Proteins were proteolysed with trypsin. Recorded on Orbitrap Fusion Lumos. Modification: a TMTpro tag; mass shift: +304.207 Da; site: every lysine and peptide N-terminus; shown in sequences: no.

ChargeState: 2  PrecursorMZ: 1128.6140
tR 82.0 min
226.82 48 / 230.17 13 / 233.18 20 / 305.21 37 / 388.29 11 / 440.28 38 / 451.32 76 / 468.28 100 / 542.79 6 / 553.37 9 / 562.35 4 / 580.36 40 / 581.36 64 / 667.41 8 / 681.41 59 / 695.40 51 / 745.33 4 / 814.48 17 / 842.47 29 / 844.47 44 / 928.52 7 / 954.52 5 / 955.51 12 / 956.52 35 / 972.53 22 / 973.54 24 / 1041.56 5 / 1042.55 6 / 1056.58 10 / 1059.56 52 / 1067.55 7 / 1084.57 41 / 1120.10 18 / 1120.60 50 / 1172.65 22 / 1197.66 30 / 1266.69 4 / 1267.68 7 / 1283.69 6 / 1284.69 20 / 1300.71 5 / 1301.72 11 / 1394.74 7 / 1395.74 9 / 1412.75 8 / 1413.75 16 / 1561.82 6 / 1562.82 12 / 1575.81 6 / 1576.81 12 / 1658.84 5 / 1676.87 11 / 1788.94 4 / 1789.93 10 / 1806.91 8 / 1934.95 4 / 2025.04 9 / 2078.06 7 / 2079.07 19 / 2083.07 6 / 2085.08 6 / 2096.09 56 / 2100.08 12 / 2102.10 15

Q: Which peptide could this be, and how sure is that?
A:
- YLNFNQLSQYTEK [confident, 99%]

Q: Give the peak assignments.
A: 305.21 tag ion; 440.28 a1; 451.32 y1; 468.28 b1; 553.37 a2; 562.35 y2-18; 580.36 y2; 581.36 b2; 667.41 a3; 681.41 y3; 695.40 b3; 814.48 a4; 842.47 b4; 844.47 y4; 928.52 a5; 954.52 y5-18; 955.51 y5-17; 956.52 b5; 972.53 y5; 973.54 y5 isotope; 1041.56 y6-18; 1056.58 a6; 1059.56 y6; 1067.55 b6-17; 1084.57 b6; 1120.10 precursor-17^2+; 1172.65 y7; 1197.66 b7; 1266.69 b8-18; 1267.68 b8-17; 1283.69 y8-17; 1284.69 b8; 1300.71 y8; 1394.74 b9-18; 1395.74 b9-18 isotope; 1412.75 b9; 1561.82 y10; 1575.81 b10; 1658.84 b11-18; 1676.87 b11; 1788.94 y12

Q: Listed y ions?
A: y1, y2, y3, y4, y5, y6, y7, y8, y10 and y12.

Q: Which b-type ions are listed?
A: b1, b2, b3, b4, b5, b6, b7, b8, b9, b10 and b11.